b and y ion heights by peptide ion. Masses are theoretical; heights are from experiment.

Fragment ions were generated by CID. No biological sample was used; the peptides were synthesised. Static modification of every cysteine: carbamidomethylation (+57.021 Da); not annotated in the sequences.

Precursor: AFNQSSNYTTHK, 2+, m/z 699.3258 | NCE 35
> 219.113:665 b2
> 284.172:2485 y2
> 333.156:517 b3
> 385.219:2197 y3
> 425.706:208 y7(2+)
> 461.214:1948 b4
> 469.222:1948 y8(2+)
> 486.267:4087 y4
> 548.246:1708 b5
> 649.330:3530 y5
> 663.807:4973 y11(2+)
> 749.321:1087 b7
> 763.373:307 y6
> 850.405:5903 y7
> 912.385:2145 b8
> 937.437:9999 y8
> 1013.432:994 b9
> 1065.496:3789 y9
> 1179.539:2412 y10
> 1251.539:1473 b11

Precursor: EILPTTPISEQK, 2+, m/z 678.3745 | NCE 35
> 243.134:648 b2
> 275.171:132 y2
> 351.195:47 y6(2+)
> 356.218:1285 b3
> 401.719:27 y7(2+)
> 404.214:53 y3
> 452.243:16 y8(2+)
> 453.271:33 b4
> 491.246:450 y4
> 500.769:9999 y9(2+)
> 554.318:88 b5
> 557.311:5512 y10(2+)
> 604.330:58 y5
> 613.853:127 y11(2+)
> 655.366:315 b6
> 701.383:3488 y6
> 752.419:8 b7
> 802.430:1079 y7
> 865.503:139 b8
> 903.478:477 y8
> 952.535:44 b9
> 1000.531:8349 y9
> 1081.578:131 b10
> 1113.615:805 y10
> 1209.636:108 b11
> 1226.699:7 y11

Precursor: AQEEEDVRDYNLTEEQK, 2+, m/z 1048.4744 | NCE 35
> 329.146:453 b3
> 404.214:784 y3
> 458.188:521 b4
> 479.217:30 b8(2+)
> 533.257:1703 y4
> 536.731:77 b9(2+)
> 570.264:281 y9(2+)
> 587.231:563 b5
> 618.262:266 b10(2+)
> 634.304:4028 y5
> 648.315:403 y10(2+)
> 675.284:554 b11(2+)
> 697.849:2384 y11(2+)
> 702.258:2463 b6
> 731.826:522 b12(2+)
> 747.388:2411 y6
> 755.363:930 y12(2+)
> 782.350:588 b13(2+)
> 801.326:1327 b7
> 819.884:1698 y13(2+)
> 846.871:536 b14(2+)
> 861.431:1902 y7
> 884.405:4882 y14(2+)
> 911.392:879 b15(2+)
> 948.927:2671 y15(2+)
> 957.427:3064 b8
> 975.422:1770 b16(2+)
> 1012.956:665 y16(2+)
> 1024.495:6005 y8
> 1072.454:7738 b9
> 1139.521:2121 y9
> 1235.517:4065 b10
> 1295.623:2405 y10
> 1349.560:4638 b11
> 1394.691:9999 y11
> 1462.645:7597 b12
> 1509.718:1189 y12
> 1563.692:3144 b13
> 1638.761:431 y13
> 1692.735:4746 b14
> 1767.803:259 y14
> 1821.777:6572 b15
> 1896.846:374 y15
> 1949.836:954 b16

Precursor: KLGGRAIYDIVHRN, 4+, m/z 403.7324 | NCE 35
> 133.061:43 y1
> 145.085:1 y2(2+)
> 150.108:1 b3(2+)
> 175.768:5 y4(3+)
> 195.127:3 b6(3+)
> 213.463:713 y5(3+)
> 213.614:713 y3(2+)
> 242.186:39 b2
> 251.805:4 y6(3+)
> 256.669:35 b5(2+)
> 263.148:597 y4(2+)
> 289.162:228 y2
> 292.187:8 b6(2+)
> 299.208:9 b3
> 306.159:15 y7(3+)
> 319.690:1798 y5(2+)
> 325.519:10 b9(3+)
> 348.729:48 b7(2+)
> 356.229:28 b4
> 363.213:6 b10(3+)
> 377.204:271 y6(2+)
> 419.567:109 y10(3+)
> 426.221:2531 y3
> 430.261:102 b8(2+)
> 438.574:13 y11(3+)
> 441.923:82 b12(3+)
> 457.581:4089 y12(3+)
> 487.775:2929 b9(2+)
> 495.276:9999 y13(3+)
> 512.330:31 b5
> 515.277:61 y8(2+)
> 525.289:763 y4
> 544.317:1267 b10(2+)
> 550.796:51 y9(2+)
> 583.367:4 b6
> 593.851:225 b11(2+)
> 628.847:14 y10(2+)
> 638.373:53 y5
> 657.357:25 y11(2+)
> 662.380:6 b12(2+)
> 685.868:95 y12(2+)
> 696.452:11 b7
> 740.431:1 b13(2+)
> 753.400:43 y6
> 859.515:4 b8
> 916.464:8 y7
> 974.542:10 b9
> 1087.626:2 b10

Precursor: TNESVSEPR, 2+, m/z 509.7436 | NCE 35
> 175.119:268 y1
> 216.098:2373 b2
> 272.172:4594 y2
> 345.140:2558 b3
> 401.214:2010 y3
> 402.198:548 y7(2+)
> 432.173:1112 b4
> 459.220:520 y8(2+)
> 488.246:9999 y4
> 531.241:1822 b5
> 587.315:2925 y5
> 618.273:460 b6
> 674.347:4909 y6
> 747.316:1335 b7
> 803.389:4509 y7
> 844.368:71 b8
> 917.432:44 y8

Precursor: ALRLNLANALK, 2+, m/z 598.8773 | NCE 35
> 185.128:221 b2
> 260.197:1910 y2
> 315.203:233 y6(2+)
> 331.234:1146 y3
> 341.224:1544 b6(2+)
> 341.230:1544 b3
> 372.224:71 y7(2+)
> 376.742:850 b7(2+)
> 433.764:2644 b8(2+)
> 445.277:1326 y4
> 454.314:478 b4
> 469.283:5248 b9(2+)
> 506.817:402 y9(2+)
> 516.314:1592 y5
> 563.359:371 y10(2+)
> 568.357:1816 b5
> 629.398:630 y6
> 681.441:2400 b6
> 743.441:1111 y7
> 752.478:3606 b7
> 856.525:1432 y8
> 866.521:3408 b8
> 937.558:9999 b9
> 1012.626:85 y9
> 1050.642:9638 b10
> 1125.710:7 y10

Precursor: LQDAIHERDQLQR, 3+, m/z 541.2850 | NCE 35
> 175.119:53 y1
> 242.150:488 b2
> 272.664:22 y4(2+)
> 303.178:18 y2
> 330.177:2 y5(2+)
> 357.177:243 b3
> 404.203:37 b7(2+)
> 408.228:212 y6(2+)
> 416.262:75 y3
> 428.214:99 b4
> 472.749:259 y7(2+)
> 482.254:62 b8(2+)
> 544.320:86 y4
> 597.821:565 y9(2+)
> 603.797:40 b10(2+)
> 633.339:1495 y10(2+)
> 659.347:21 y5
> 660.339:85 b11(2+)
> 678.357:82 b6
> 690.853:9999 y11(2+)
> 724.368:105 b12(2+)
> 754.882:738 y12(2+)
> 807.400:64 b7
> 815.448:35 y6
> 1078.528:4 b9
> 1206.586:15 b10

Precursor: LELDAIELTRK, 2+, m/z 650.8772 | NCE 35
> 243.134:4387 b2
> 303.214:867 y2
> 323.698:35 y5(2+)
> 356.218:952 b3
> 380.240:204 y6(2+)
> 404.262:2204 y3
> 415.758:1179 y7(2+)
> 471.245:2064 b4
> 473.272:1400 y8(2+)
> 517.346:5331 y4
> 529.814:9999 y9(2+)
> 542.282:3144 b5
> 577.824:229 b10(2+)
> 594.335:2612 y10(2+)
> 646.388:1788 y5
> 655.366:335 b6
> 759.472:6655 y6
> 784.409:1140 b7
> 830.509:7031 y7
> 897.493:444 b8
> 945.536:5771 y8
> 998.540:164 b9
> 1058.620:5781 y9
> 1154.642:1759 b10
> 1187.663:186 y10